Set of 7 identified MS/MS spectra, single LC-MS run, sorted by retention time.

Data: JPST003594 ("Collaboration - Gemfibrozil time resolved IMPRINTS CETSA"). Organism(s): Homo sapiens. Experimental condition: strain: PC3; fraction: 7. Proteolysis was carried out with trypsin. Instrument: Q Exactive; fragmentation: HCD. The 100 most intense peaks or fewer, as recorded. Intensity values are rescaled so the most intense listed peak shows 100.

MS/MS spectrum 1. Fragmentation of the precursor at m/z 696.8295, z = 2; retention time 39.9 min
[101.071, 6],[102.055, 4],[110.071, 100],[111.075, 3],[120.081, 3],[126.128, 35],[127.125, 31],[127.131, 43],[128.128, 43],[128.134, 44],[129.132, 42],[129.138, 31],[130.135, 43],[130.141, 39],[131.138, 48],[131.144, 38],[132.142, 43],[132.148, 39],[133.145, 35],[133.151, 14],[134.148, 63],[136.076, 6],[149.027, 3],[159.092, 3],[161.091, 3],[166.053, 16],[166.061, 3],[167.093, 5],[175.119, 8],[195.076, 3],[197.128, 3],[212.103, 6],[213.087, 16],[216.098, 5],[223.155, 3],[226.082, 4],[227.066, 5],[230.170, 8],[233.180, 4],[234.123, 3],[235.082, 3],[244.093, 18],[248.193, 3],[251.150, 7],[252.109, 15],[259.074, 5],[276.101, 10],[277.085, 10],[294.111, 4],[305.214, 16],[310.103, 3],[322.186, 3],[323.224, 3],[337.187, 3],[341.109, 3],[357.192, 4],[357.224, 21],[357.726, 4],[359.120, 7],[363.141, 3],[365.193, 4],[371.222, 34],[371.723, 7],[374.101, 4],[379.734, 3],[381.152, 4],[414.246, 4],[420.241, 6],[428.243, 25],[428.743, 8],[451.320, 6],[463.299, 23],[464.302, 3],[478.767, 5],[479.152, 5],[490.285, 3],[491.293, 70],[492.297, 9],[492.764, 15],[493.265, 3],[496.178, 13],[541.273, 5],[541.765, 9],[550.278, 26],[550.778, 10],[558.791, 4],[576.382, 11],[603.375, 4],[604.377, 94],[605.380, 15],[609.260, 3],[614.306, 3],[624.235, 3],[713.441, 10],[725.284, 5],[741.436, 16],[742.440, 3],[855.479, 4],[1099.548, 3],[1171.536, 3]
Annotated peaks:
101.071  immonium Q
102.055  immonium E
110.071  immonium H
111.075  immonium H+i
126.128  reporter ion
127.125  reporter ion
127.131  reporter ion
128.128  reporter ion
128.134  reporter ion
129.132  reporter ion
129.138  reporter ion
130.135  reporter ion
130.141  reporter ion
131.138  reporter ion
131.144  reporter ion
132.142  reporter ion
132.148  reporter ion
133.145  reporter ion
133.151  reporter ion
134.148  reporter ion
159.092  immonium W
166.053  y1
216.098  int. NE-28
223.155  int. LH-28
226.082  int. NE-18
244.093  int. NE
251.150  int. LH
252.109  int. HN
276.101  y2-18
277.085  y2-17
294.111  y2
305.214  whole tag
341.109  int. NED-18
359.120  int. NED
363.141  int. HNE-18
365.193  int. LHN
381.152  int. HNE
428.243  b4(2+)
428.743  b4(2+)+i
463.299  a1
464.302  a1+i
491.293  b1
492.297  b1+i
492.764  b5(2+)
493.265  b5(2+)+i
496.178  int. HNED
541.273  b6-18(2+)
541.765  b6-17(2+)
550.278  b6(2+)
550.778  b6(2+)+i
576.382  a2
604.377  b2
605.380  b2+i
614.306  b7(2+)
713.441  a3
725.284  y6-64
741.436  b3
742.440  b3+i
855.479  b4
1099.548  b6
Match: (+304.21)-WLHNEDQM(+15.99), confident, 99%
Peptide ends: one end was not made by the enzyme
Residues the ladder does not order: none

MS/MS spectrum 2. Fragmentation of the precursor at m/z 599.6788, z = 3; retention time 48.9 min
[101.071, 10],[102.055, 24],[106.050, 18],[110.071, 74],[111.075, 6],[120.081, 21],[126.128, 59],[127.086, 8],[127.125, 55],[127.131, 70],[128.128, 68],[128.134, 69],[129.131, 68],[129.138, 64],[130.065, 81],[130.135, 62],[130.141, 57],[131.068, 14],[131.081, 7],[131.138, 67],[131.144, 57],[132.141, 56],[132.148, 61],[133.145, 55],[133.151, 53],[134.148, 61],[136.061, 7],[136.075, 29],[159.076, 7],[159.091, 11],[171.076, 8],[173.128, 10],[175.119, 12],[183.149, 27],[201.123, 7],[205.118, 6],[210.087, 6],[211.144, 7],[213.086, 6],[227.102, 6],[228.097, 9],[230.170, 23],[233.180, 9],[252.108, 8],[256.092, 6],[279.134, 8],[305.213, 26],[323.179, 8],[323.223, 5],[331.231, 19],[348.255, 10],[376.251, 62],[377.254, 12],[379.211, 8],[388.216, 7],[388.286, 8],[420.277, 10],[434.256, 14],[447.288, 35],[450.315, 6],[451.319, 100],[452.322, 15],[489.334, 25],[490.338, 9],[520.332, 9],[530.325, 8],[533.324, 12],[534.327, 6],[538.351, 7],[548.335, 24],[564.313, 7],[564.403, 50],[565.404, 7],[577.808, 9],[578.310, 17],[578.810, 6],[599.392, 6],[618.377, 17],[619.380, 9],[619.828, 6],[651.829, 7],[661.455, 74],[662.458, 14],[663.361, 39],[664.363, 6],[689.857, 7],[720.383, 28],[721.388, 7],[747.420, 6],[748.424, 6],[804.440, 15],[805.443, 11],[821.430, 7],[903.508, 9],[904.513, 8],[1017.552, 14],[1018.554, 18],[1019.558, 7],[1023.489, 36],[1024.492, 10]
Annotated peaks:
126.128  reporter ion
127.125  reporter ion
127.131  reporter ion
128.128  reporter ion
128.134  reporter ion
129.131  reporter ion
129.138  reporter ion
130.135  reporter ion
130.141  reporter ion
131.138  reporter ion
131.144  reporter ion
132.141  reporter ion
132.148  reporter ion
133.145  reporter ion
133.151  reporter ion
134.148  reporter ion
305.213  whole tag
331.231  y3(2+)
348.255  a1
376.251  b1
377.254  b1+i
447.288  b2
451.319  y1
452.322  y1+i
530.325  b3-18
548.335  b3
564.403  y2
565.404  y2+i
661.455  y3
662.458  y3+i
663.361  b4
664.363  b4+i
720.383  b5
721.388  b5+i
821.430  b6
1023.489  b8
1024.492  b8+i
Match: (+304.21)-AATDGTSDLPLK(+304.21), confident, 99%
Peptide ends: one end was not made by the enzyme
Residues the ladder does not order: S7-D8

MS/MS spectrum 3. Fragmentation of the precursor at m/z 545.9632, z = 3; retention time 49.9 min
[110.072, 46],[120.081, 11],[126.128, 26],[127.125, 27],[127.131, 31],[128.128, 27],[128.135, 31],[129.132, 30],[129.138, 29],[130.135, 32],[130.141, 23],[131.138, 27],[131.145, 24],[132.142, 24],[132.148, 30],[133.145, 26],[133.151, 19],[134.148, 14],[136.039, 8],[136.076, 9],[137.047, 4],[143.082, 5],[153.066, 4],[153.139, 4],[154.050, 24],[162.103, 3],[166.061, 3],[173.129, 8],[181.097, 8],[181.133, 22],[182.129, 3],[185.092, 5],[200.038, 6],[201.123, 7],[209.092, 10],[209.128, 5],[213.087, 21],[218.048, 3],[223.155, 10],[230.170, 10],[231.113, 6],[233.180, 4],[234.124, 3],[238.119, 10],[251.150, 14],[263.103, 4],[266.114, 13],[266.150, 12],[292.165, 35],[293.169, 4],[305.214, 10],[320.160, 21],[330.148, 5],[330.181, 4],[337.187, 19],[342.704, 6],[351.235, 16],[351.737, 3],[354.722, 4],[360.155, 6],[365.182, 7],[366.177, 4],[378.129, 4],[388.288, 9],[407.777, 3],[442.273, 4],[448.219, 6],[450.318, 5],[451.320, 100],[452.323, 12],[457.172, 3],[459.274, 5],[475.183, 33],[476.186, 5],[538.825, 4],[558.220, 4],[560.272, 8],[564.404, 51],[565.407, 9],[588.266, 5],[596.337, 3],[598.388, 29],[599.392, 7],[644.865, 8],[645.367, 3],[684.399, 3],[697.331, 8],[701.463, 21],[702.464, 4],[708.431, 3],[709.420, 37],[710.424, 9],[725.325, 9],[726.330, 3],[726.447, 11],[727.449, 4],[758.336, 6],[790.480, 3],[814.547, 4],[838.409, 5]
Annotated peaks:
110.072  immonium H
120.081  immonium F
126.128  reporter ion
127.125  reporter ion
127.131  reporter ion
128.128  reporter ion
128.135  reporter ion
129.132  reporter ion
129.138  reporter ion
130.135  reporter ion
130.141  reporter ion
131.138  reporter ion
131.145  reporter ion
132.142  reporter ion
132.148  reporter ion
133.145  reporter ion
133.151  reporter ion
134.148  reporter ion
173.129  a2
201.123  b2
305.214  whole tag
320.160  a3
330.148  b3-18
351.235  y3(2+)
351.737  y3(2+)+i
360.155  int. PDF
366.177  int. DLH
378.129  int. DFD
407.777  y4(2+)
451.320  y1
452.323  y1+i
475.183  int. PDFD
476.186  int. PDFD+i
538.825  y6(2+)
564.404  y2
565.407  y2+i
588.266  int. PDFDL
596.337  y7(2+)
644.865  y8(2+)
645.367  y8(2+)+i
701.463  y3
702.464  y3+i
725.325  int. PDFDLH
726.330  int. PDFDLH+i
758.336  b7-64
814.547  y4
Match: ISM(+15.99)PDFDLHLK(+304.21), confident, 99%
Residues the ladder does not order: I1-S2, F6-D7

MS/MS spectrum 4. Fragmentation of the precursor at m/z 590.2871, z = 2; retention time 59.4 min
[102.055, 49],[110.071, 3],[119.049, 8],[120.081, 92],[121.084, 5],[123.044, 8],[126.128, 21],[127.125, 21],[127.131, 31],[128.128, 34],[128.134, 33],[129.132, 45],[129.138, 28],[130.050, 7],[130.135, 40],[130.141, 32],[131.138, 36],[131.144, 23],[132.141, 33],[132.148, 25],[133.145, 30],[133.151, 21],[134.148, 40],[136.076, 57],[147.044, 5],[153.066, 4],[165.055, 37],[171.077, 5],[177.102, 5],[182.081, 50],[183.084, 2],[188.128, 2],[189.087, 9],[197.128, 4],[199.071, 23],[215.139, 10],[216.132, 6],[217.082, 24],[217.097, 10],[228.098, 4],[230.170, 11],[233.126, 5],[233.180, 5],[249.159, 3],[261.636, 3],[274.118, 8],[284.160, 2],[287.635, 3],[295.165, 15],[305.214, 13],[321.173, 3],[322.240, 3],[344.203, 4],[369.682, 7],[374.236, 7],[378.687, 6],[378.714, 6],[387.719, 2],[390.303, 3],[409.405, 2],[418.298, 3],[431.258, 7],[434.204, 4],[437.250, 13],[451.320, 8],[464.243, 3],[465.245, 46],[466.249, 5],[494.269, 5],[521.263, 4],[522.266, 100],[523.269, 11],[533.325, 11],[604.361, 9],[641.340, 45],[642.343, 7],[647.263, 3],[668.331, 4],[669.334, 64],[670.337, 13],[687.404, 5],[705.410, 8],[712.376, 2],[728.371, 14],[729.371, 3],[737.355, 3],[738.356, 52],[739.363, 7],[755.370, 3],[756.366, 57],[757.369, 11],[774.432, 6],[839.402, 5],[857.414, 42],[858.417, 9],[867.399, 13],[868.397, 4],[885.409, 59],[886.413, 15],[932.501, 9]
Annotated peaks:
102.055  immonium E
120.081  immonium F
121.084  immonium F+i
126.128  reporter ion
127.125  reporter ion
127.131  reporter ion
128.128  reporter ion
128.134  reporter ion
129.132  reporter ion
129.138  reporter ion
130.135  reporter ion
130.141  reporter ion
131.138  reporter ion
131.144  reporter ion
132.141  reporter ion
132.148  reporter ion
133.145  reporter ion
133.151  reporter ion
134.148  reporter ion
136.076  immonium Y
182.081  y1
183.084  y1+i
189.087  int. SE-28
199.071  int. SE-18
217.082  int. SE
295.165  y2
305.214  whole tag
437.250  a1
465.245  b1
466.249  b1+i
494.269  a2
522.266  b2
523.269  b2+i
641.340  a3
642.343  a3+i
669.334  b3
670.337  b3+i
728.371  a4
729.371  a4+i
738.356  b4-18
739.363  b4-18+i
756.366  b4
757.369  b4+i
857.414  a5
858.417  a5+i
867.399  b5-18
868.397  b5-18+i
885.409  b5
886.413  b5+i
Match: (+304.21)-C(+57.02)GFSELY, confident, 98%
Peptide ends: one end was not made by the enzyme
Residues the ladder does not order: none

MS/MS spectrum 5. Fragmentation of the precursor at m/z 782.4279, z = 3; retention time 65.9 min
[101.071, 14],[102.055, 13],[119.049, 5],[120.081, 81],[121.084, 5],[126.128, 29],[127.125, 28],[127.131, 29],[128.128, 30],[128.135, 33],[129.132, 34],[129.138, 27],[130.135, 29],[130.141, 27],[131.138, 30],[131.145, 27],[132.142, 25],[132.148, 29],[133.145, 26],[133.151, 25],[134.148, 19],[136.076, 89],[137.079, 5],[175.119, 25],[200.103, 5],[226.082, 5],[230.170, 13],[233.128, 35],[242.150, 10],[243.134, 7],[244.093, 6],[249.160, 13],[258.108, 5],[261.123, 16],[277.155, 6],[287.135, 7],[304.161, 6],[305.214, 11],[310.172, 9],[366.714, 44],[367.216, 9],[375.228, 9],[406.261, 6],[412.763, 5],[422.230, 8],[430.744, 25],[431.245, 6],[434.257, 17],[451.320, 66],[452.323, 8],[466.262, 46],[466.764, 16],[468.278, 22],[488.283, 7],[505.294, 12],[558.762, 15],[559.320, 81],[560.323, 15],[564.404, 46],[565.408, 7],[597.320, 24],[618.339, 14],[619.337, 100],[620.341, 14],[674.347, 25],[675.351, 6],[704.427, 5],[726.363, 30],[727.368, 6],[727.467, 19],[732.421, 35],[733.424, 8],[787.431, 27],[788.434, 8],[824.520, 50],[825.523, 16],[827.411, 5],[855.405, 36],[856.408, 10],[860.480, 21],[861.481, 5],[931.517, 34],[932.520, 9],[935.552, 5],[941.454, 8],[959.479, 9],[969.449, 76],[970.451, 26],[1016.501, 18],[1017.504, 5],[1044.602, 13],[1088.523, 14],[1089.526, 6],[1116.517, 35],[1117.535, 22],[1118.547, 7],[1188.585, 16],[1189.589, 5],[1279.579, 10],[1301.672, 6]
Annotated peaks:
101.071  immonium Q
102.055  immonium E
126.128  reporter ion
127.125  reporter ion
127.131  reporter ion
128.128  reporter ion
128.135  reporter ion
129.132  reporter ion
129.138  reporter ion
130.135  reporter ion
130.141  reporter ion
131.138  reporter ion
131.145  reporter ion
132.142  reporter ion
132.148  reporter ion
133.145  reporter ion
133.151  reporter ion
134.148  reporter ion
175.119  y1
258.108  int. N(+0.98)AA
287.135  y2-17
304.161  y2
305.214  whole tag
406.261  a1
434.257  b1
488.283  y4
505.294  b2
559.320  y5
560.323  y5+i
619.337  b3
620.341  b3+i
674.347  y6
675.351  y6+i
704.427  a4
732.421  b4
733.424  b4+i
787.431  y7
788.434  y7+i
860.480  b5
861.481  b5+i
931.517  b6
932.520  b6+i
959.479  y9
1016.501  y10
1017.504  y10+i
1044.602  b7
1188.585  y12
1189.589  y12+i
1301.672  y13
Match: (+304.21)-EANLQALIATGGDIN(+0.98)AAIER, confident, 99%
Residues the ladder does not order: A9-T10, G12-D13, A17-I18

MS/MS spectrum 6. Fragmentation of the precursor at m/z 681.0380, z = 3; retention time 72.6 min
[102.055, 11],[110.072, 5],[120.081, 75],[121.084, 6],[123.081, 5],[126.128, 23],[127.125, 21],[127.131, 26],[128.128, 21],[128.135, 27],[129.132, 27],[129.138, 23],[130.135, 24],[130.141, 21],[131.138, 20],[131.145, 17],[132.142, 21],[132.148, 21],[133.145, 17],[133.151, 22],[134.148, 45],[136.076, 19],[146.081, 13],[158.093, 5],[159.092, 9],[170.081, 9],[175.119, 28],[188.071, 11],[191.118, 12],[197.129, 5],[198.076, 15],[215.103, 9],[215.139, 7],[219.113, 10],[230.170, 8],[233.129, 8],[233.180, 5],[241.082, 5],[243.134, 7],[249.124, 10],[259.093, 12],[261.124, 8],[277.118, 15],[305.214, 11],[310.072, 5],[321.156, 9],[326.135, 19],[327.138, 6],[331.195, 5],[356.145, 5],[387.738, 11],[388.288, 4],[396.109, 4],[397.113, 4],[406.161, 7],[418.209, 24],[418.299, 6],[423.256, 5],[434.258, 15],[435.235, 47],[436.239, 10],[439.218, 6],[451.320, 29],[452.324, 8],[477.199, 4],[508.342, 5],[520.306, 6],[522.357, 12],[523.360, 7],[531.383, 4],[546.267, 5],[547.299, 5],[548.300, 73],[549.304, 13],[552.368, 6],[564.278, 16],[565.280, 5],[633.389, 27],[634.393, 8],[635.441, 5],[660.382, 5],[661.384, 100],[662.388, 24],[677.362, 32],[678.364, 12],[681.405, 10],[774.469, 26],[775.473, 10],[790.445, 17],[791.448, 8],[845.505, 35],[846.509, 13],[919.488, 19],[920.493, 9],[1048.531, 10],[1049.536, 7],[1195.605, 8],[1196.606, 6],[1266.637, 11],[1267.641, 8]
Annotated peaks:
102.055  immonium E
120.081  immonium F
121.084  immonium F+i
126.128  reporter ion
127.125  reporter ion
127.131  reporter ion
128.128  reporter ion
128.135  reporter ion
129.132  reporter ion
129.138  reporter ion
130.135  reporter ion
130.141  reporter ion
131.138  reporter ion
131.145  reporter ion
132.142  reporter ion
132.148  reporter ion
133.145  reporter ion
133.151  reporter ion
134.148  reporter ion
136.076  immonium Y
158.093  y1-17
175.119  y1
191.118  int. AF-28
215.139  int. EI-28
219.113  int. AF
233.129  int. PY-28
241.082  int. EE-18
243.134  int. EI
249.124  int. FE-28
259.093  int. EE
261.124  int. PY
277.118  int. FE
305.214  whole tag
321.156  y2-17
406.161  int. FEE
418.209  y3-17
434.258  b1
435.235  y3
436.239  y3+i
477.199  int. AFEE
520.306  a2
546.267  y4-18
548.300  b2
549.304  b2+i
564.278  y4
565.280  y4+i
633.389  a3
634.393  a3+i
661.384  b3
662.388  b3+i
677.362  y5
678.364  y5+i
774.469  b4
775.473  b4+i
790.445  y6
791.448  y6+i
845.505  b5
846.509  b5+i
919.488  y7
920.493  y7+i
1048.531  y8
1049.536  y8+i
1195.605  y9
1196.606  y9+i
1266.637  y10
1267.641  y10+i
Match: (+304.21)-ENIIAFEEIIEPYR selected as M+1, confident, 99%
Residues the ladder does not order: P12-Y13

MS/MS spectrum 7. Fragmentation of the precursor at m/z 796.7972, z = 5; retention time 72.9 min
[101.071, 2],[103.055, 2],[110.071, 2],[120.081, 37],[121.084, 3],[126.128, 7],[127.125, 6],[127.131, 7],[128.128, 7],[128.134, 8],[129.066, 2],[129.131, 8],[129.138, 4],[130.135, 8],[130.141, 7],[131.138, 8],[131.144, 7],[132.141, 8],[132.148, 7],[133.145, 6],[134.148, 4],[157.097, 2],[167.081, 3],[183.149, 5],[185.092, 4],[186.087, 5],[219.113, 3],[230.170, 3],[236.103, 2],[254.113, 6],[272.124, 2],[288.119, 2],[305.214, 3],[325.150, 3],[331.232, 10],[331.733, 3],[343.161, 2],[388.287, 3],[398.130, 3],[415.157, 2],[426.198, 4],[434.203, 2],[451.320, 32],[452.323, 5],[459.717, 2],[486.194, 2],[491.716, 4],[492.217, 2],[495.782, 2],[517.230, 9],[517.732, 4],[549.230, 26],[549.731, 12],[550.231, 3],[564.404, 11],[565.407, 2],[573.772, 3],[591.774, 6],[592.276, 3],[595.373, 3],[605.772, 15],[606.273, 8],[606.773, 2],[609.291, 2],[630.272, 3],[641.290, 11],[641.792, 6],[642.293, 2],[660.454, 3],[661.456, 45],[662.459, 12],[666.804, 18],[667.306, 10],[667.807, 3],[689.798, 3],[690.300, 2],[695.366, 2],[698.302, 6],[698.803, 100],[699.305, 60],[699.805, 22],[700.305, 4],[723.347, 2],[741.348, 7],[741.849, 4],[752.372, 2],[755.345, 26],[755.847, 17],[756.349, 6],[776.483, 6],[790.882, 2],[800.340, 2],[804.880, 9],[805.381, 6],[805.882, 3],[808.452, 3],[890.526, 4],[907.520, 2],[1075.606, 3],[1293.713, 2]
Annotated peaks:
101.071  immonium Q
110.071  immonium H
120.081  immonium F
121.084  immonium F+i
126.128  reporter ion
127.125  reporter ion
127.131  reporter ion
128.128  reporter ion
128.134  reporter ion
129.066  int. AG
129.131  reporter ion
129.138  reporter ion
130.135  reporter ion
130.141  reporter ion
131.138  reporter ion
131.144  reporter ion
132.141  reporter ion
132.148  reporter ion
133.145  reporter ion
134.148  reporter ion
157.097  int. PS-28
167.081  int. PS-18
185.092  int. PS
186.087  int. GQ
219.113  int. FA
254.113  int. PSS-18
272.124  int. PSS
288.119  int. TAD
305.214  whole tag
331.232  y3(2+)
331.733  y3(2+)+i
343.161  int. PSSA
415.157  int. GQND
434.203  b4(2+)
451.320  y1
452.323  y1+i
491.716  b5(2+)
492.217  b5(2+)+i
549.230  b6(2+)
549.731  b6(2+)+i
550.231  b6(2+)+2i
564.404  y2
565.407  y2+i
605.772  b7(2+)
606.273  b7(2+)+i
606.773  b7(2+)+2i
641.290  b8(2+)
641.792  b8(2+)+i
642.293  b8(2+)+2i
661.456  y3
662.459  y3+i
689.798  b9-18(2+)
690.300  b9-18(2+)+i
698.803  b9(2+)
699.305  b9(2+)+i
699.805  b9(2+)+2i
700.305  b9(2+)+3i
752.372  b3
755.345  b10(2+)
755.847  b10(2+)+i
756.349  b10(2+)+2i
776.483  y4
804.880  b11(2+)
805.381  b11(2+)+i
805.882  b11(2+)+2i
890.526  y5
1075.606  y7
1293.713  y9
Match: (+304.21)-M(+15.99)YHDDDLADLVFPSSATADTSIFAGQNDPLK(+304.21) selected as M+1, confident, 99%
Residues the ladder does not order: M1-H3, F12-I22, F23-A24, G25-Q26